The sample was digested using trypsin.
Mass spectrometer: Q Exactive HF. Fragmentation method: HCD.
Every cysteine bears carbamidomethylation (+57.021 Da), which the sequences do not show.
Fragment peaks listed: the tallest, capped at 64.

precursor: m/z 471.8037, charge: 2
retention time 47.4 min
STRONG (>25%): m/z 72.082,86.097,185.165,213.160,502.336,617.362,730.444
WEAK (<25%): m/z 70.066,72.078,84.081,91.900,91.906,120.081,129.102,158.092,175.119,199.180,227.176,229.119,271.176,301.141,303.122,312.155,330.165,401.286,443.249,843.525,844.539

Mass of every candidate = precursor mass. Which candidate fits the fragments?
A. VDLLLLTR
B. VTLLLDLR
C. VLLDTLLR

VLLDTLLR, labeled C. Count of matched b and y ions: 3 for A, 2 for B and 7 for C.

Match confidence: confident
Identified fragments:
mz,ion
72.082,imm(V)
86.097,imm(L/I)
158.092,y1-NH3+
175.119,y1+
185.165,a2+
199.180,int(LL-CO)
213.160,b2+
227.176,int(LL)
229.119,int(LD)
271.176,y2-NH3+
312.155,int(LDT-H2O)
330.165,int(LDT)
401.286,y3+
443.249,int(LLDT)
502.336,y4+
617.362,y5+
730.444,y6+
843.525,y7+